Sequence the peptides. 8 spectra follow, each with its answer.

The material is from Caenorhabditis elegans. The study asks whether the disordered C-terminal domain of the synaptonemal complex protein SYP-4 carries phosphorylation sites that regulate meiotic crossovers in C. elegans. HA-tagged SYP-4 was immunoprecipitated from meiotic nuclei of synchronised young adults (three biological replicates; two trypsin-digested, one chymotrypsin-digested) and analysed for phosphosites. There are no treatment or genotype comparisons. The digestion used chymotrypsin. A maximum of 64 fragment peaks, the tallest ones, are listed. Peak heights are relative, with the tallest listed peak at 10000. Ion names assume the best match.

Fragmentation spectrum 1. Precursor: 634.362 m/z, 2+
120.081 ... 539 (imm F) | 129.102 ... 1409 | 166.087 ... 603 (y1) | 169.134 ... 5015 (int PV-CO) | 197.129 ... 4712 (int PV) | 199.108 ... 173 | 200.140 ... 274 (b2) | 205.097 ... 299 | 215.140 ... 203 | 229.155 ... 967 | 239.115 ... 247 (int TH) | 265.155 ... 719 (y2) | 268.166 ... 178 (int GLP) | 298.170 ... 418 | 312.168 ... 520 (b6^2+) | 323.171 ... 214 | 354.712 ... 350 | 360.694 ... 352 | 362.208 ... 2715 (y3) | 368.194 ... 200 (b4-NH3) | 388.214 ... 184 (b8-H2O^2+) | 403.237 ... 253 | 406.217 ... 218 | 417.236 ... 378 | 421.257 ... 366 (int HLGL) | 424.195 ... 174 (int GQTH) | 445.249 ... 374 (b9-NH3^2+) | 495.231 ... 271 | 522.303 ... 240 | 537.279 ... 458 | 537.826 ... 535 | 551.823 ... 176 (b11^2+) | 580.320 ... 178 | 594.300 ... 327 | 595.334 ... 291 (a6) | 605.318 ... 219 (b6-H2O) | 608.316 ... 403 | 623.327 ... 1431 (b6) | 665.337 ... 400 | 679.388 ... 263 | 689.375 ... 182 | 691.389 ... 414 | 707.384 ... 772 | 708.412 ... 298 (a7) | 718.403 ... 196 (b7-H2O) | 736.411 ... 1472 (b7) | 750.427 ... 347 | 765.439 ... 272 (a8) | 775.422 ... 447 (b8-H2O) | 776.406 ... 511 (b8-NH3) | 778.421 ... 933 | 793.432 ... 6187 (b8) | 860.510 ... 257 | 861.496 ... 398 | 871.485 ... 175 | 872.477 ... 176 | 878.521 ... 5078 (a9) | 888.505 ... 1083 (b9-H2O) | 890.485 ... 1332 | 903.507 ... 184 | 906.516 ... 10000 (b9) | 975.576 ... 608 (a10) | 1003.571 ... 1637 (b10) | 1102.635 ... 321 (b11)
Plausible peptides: {"KAGQTHLGLPVF": 0.99}
Calculated monoisotopic mass: 1266.7085 Da
Protein: Succinate--CoA ligase [ADP/GDP-forming] subunit alpha, mitochondrial (sucl-2, O02642)
Cleavage: one end was not made by the enzyme

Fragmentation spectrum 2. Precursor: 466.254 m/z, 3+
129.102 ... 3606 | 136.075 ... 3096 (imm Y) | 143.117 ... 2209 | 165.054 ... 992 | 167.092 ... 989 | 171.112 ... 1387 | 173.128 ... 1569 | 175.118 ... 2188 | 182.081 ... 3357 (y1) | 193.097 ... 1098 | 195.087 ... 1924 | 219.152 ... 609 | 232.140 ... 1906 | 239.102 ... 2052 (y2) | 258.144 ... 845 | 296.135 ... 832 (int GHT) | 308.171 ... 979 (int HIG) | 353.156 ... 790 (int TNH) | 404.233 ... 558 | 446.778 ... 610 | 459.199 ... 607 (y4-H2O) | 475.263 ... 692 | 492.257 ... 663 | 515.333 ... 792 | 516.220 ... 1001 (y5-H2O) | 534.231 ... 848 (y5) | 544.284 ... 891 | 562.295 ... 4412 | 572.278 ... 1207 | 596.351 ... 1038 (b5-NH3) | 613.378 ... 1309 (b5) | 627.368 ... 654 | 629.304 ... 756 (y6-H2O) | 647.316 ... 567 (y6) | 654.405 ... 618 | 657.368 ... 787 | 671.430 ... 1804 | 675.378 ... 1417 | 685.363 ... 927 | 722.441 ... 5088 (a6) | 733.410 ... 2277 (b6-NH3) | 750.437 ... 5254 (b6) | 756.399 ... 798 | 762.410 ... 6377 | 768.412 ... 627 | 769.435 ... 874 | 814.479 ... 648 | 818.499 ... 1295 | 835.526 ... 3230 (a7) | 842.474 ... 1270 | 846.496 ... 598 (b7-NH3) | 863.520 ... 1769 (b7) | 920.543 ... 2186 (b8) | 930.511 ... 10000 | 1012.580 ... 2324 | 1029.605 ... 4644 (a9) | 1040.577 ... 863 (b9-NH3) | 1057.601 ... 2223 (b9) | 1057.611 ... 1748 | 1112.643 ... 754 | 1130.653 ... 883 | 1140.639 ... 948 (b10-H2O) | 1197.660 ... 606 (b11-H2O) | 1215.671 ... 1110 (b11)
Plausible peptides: {"RLKTNHIGHTGY": 0.99}
Calculated monoisotopic mass: 1395.7371 Da
Protein: Small ribosomal subunit protein RACK1 (rack-1, Q21215)
Cleavage: one end was not made by the enzyme

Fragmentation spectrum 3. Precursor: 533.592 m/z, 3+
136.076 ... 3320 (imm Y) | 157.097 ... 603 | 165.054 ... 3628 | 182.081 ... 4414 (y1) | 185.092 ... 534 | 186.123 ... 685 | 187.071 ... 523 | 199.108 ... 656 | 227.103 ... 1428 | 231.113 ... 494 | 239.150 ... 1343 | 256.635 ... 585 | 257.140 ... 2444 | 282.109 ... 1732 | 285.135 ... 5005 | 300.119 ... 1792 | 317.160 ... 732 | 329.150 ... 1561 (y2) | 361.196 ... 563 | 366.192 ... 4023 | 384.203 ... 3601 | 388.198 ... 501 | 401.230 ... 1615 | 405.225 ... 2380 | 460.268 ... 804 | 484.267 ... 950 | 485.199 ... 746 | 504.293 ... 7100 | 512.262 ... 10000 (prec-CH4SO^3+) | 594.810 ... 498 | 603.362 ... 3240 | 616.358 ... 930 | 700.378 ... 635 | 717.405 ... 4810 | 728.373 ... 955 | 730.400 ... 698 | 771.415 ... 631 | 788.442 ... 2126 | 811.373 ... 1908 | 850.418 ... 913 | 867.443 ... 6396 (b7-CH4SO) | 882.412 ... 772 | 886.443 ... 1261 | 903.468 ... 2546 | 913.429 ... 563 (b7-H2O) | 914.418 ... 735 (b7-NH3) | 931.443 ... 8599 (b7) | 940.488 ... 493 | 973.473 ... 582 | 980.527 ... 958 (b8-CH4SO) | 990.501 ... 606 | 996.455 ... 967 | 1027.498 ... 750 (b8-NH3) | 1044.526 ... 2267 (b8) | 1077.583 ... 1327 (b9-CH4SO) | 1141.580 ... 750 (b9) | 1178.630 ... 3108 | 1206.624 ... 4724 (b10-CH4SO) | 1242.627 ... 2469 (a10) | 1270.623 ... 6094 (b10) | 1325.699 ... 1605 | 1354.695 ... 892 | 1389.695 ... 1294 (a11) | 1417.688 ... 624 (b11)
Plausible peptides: {"ERRM(ox)NIDIPEFY": 0.90}
Calculated monoisotopic mass: 1597.7559 Da
Protein: Large ribosomal subunit protein bL19m (mrpl-19, Q95Y83)

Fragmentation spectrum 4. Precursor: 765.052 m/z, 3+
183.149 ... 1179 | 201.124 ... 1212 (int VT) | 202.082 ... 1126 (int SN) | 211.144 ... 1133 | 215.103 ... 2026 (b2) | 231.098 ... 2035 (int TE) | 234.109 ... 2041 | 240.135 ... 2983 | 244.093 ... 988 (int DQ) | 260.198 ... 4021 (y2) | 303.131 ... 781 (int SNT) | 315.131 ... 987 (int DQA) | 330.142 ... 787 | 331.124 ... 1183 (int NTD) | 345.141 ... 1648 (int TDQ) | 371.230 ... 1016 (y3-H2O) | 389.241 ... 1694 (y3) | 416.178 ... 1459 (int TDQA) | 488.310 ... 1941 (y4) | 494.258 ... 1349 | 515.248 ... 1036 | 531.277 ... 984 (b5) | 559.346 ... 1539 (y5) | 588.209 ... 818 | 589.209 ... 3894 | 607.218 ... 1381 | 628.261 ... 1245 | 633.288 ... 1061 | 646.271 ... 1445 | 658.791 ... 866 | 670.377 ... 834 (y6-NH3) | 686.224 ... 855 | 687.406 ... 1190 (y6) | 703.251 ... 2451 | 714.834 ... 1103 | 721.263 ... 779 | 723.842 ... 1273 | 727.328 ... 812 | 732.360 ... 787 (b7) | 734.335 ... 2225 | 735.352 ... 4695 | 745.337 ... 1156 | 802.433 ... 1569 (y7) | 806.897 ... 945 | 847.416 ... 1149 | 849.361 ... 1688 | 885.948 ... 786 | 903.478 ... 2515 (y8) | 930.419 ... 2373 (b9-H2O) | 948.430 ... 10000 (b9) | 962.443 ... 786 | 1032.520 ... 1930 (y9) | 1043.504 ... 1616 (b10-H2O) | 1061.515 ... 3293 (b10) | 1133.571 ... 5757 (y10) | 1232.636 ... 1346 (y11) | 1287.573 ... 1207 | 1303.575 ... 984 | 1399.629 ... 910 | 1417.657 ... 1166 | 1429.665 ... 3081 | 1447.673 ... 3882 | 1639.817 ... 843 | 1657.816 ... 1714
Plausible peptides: {"VDTKSSNTDLVTETDQAVEKL": 0.99}
Calculated monoisotopic mass: 2292.1333 Da
Protein: Inositol monophosphatase ttx-7 (ttx-7, Q19420)
Cleavage: one end was not made by the enzyme

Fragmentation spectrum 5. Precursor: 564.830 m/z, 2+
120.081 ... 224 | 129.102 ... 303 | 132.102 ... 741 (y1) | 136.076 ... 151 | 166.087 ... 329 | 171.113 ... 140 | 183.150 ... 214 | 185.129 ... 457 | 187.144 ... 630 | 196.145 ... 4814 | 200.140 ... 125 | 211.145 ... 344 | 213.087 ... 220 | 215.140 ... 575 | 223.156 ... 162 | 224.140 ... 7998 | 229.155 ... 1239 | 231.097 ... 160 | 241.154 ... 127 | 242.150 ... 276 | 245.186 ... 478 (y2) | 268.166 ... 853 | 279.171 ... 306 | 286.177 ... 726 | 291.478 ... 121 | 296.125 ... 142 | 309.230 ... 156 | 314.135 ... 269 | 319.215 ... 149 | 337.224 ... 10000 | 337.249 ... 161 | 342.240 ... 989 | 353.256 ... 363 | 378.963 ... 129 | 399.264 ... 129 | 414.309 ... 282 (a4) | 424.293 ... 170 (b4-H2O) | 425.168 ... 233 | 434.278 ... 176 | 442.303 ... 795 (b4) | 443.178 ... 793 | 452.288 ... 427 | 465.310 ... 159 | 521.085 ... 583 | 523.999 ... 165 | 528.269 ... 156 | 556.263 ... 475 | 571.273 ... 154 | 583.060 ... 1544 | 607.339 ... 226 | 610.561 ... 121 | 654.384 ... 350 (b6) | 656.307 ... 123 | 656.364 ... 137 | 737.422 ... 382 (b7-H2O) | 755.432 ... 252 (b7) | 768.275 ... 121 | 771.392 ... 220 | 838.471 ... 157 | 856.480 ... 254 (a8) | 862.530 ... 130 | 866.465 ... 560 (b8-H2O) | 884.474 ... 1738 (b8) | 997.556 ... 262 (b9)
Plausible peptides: {"KLSIPDTEIL": 0.90}
Calculated monoisotopic mass: 1127.6438 Da
Protein: Eukaryotic translation initiation factor 4E-3 (ife-3, O61955)
Cleavage: one end was not made by the enzyme

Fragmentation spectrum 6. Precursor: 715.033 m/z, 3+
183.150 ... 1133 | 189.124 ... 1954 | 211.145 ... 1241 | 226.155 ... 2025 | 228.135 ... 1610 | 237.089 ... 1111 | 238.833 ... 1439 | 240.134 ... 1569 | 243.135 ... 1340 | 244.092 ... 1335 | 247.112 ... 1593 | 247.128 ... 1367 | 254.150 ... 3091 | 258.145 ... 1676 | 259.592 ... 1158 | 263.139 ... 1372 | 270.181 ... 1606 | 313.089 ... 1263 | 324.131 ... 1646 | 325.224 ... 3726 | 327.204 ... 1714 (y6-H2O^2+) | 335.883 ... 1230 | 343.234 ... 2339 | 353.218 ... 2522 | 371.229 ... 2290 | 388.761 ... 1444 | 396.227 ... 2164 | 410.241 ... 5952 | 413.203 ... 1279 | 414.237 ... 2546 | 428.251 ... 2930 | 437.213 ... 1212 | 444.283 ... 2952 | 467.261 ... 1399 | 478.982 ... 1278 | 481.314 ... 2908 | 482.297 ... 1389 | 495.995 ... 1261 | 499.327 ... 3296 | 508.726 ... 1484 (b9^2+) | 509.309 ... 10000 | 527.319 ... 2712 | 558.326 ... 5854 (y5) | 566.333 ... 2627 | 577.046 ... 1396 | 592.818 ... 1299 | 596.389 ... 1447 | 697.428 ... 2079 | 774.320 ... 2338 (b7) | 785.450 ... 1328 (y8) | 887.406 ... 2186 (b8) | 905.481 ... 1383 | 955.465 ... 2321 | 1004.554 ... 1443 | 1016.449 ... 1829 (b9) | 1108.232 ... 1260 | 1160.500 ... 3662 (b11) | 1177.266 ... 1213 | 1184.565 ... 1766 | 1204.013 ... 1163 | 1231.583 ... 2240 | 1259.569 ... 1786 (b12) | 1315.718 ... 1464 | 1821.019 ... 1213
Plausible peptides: {"RGVDEC(cam)GIESGVVGGIPKLNS": 0.90}
Calculated monoisotopic mass: 2142.0739 Da
Protein: Cathepsin B-like cysteine proteinase 6 (cpr-6, P43510)
Cleavage: one end was not made by the enzyme

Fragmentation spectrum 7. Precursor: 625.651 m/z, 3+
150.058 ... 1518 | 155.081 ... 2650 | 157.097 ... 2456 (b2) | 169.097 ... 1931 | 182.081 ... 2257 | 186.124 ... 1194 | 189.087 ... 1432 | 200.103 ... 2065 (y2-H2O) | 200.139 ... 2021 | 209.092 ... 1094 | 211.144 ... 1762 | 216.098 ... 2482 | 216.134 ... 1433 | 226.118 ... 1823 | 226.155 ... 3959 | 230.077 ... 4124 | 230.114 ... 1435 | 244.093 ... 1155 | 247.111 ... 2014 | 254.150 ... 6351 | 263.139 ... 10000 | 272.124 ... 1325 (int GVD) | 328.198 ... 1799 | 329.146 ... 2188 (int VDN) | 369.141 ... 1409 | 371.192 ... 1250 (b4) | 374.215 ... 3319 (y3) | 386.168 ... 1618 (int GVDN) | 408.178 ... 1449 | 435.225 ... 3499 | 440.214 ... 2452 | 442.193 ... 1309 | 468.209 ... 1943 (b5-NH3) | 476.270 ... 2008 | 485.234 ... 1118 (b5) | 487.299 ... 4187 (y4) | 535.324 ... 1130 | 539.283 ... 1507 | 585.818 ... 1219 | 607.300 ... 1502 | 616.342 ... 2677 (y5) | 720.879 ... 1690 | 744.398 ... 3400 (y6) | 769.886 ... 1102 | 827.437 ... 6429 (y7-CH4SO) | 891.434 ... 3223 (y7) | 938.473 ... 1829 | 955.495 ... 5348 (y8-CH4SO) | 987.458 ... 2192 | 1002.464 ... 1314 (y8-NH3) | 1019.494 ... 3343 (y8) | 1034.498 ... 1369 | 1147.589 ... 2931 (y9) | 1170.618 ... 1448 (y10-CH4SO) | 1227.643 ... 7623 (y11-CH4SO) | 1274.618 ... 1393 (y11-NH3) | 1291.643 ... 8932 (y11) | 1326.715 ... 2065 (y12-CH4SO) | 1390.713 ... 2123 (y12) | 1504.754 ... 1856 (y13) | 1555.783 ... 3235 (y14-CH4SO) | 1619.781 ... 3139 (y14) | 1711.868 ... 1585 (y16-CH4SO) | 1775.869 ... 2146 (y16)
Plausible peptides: {"VGVDNVGSKQM(ox)QEIRQA": 0.99}
Calculated monoisotopic mass: 1873.9316 Da
Protein: Large ribosomal subunit protein uL10 (rplp-0, Q93572)
Cleavage: one end was not made by the enzyme

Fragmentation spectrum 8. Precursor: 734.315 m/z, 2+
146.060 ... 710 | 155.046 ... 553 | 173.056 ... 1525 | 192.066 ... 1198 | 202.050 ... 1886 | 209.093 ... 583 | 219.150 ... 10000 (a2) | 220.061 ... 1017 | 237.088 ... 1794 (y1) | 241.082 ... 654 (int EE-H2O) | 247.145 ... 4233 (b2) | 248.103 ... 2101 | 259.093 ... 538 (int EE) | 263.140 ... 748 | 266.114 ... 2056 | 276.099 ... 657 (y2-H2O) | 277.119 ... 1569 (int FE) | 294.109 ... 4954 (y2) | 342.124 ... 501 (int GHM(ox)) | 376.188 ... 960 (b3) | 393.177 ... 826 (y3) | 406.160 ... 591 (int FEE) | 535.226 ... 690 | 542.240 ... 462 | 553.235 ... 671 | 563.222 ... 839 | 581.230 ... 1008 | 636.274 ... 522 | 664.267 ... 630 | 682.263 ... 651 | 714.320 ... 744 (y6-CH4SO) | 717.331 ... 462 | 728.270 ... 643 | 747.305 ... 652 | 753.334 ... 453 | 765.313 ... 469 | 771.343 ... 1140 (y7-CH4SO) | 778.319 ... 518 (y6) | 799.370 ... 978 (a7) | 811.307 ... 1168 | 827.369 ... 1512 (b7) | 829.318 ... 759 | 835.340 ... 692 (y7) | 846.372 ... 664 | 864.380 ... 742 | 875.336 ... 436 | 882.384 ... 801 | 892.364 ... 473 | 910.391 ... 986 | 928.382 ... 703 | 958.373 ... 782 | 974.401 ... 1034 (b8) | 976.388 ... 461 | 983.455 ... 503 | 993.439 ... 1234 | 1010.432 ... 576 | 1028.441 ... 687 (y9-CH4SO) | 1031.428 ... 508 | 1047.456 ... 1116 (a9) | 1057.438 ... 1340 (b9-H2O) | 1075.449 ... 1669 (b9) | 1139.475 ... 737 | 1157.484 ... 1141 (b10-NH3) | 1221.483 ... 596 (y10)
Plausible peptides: {"VFEEQGHM(ox)TVGW(diox)": 0.90}
Calculated monoisotopic mass: 1466.6136 Da